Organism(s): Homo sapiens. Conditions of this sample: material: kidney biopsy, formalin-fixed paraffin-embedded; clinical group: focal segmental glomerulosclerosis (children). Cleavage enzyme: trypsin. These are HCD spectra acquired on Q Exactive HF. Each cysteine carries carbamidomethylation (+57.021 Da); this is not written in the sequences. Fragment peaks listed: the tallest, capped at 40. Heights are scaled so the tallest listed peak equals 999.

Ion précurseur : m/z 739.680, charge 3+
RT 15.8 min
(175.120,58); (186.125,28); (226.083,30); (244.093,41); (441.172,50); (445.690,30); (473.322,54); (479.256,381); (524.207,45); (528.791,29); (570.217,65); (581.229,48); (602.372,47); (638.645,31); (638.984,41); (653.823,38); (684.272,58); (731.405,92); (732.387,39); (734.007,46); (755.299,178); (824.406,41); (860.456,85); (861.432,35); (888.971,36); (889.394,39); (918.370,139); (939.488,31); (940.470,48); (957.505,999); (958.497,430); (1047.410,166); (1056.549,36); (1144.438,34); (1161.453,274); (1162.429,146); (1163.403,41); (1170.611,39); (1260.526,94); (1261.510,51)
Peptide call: SSEHENAYENVPEEEGK(me)VR (high)
Chemical formula: C92H141N27O37
Calculated monoisotopic mass: 2215.9982 Da
Cleavages seen: 14 of 18
From protein: PDZK1-interacting protein 1 (PDZK1IP1, Q13113)
Position in protein: 92-110
Neutral mass: 2216.018 Da
Stretches of unproven order: S1-E3, G16-V18
Explained peaks:
175.120,y1
473.322,y4
602.372,y5
731.405,y6
860.456,y7
957.505,y8
479.256,y8(2+)
528.791,y9(2+)
1170.611,y10
824.406,y14(2+)
638.645,y16(3+)
441.172,b4
570.217,b5
684.272,b6
755.299,b7
918.370,b8
1047.410,b9
524.207,b9(2+)
1161.453,b10
581.229,b10(2+)
1260.526,b11
939.488,y8-18
940.470,y8-17
1144.438,b10-17
734.007,prec-17(3+)
226.083,internal-EN-18
244.093,internal-EN
638.984,y16(3+) iso1